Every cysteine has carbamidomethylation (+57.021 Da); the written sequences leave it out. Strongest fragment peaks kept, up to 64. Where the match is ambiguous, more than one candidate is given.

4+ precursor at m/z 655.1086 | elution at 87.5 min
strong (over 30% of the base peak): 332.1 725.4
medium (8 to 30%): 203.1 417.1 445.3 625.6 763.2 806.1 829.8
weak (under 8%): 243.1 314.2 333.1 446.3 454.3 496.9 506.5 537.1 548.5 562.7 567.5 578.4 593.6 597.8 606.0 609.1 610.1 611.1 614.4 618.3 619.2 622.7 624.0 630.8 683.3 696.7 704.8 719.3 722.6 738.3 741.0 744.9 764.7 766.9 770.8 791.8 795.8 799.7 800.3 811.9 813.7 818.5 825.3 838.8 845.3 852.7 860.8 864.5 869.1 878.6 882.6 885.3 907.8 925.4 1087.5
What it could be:
1) MAELPGAVEALQKVQEQVHTLLGR, 90%
Mods: none | Chemical formula: C114H193N33O35S | Bond coverage: 4 of 23 | Observed mass: 2616.405 Da | Order not shown by the fragments: P5-R24
Fragment assignments:
mz,ion
203.1,b2
314.2,b3-H2O
332.1,b3
417.1,a4
445.3,b4
446.3,b4 M+1
725.4,y20 3+
763.2,y21 3+
806.1,y22 3+
829.8,y23 3+

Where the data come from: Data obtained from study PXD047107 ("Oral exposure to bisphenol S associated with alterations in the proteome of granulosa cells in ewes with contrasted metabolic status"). The sample under study is from Ovis aries. Sample conditions: strain: Ile-de-France; material: granulosa cells from preovulatory follicles; fraction: gel band 1. Protein cleavage by trypsin. Instrument of acquisition: LTQ Orbitrap Velos. Fragments were measured at unit resolution, so match them within 0.5 m/z.